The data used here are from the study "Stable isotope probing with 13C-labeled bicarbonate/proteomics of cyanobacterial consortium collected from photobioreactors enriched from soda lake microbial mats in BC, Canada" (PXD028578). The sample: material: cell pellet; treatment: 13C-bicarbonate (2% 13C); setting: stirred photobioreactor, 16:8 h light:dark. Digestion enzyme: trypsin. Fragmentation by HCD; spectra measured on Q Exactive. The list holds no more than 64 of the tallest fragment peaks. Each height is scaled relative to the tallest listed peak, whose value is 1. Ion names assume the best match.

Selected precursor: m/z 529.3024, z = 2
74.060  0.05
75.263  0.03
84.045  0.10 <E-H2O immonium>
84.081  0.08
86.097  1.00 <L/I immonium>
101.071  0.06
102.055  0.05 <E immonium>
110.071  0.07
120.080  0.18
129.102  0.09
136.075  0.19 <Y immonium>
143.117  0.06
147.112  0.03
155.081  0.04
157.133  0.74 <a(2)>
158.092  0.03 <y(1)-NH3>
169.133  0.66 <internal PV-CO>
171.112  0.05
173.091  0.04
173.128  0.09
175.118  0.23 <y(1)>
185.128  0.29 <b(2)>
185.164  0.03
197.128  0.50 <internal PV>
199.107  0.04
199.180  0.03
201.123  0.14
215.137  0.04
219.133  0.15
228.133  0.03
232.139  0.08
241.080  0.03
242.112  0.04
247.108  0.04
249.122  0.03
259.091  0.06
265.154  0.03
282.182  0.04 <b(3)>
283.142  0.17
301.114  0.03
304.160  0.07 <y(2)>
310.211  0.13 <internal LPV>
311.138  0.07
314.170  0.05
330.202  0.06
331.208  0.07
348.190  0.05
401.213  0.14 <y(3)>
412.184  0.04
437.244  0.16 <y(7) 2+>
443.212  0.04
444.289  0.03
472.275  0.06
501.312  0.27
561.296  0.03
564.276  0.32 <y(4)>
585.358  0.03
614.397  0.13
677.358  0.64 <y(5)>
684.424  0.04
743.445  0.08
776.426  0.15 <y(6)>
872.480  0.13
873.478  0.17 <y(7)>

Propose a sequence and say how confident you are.
ALPVIYPER [90%]

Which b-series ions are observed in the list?
b2 and b3.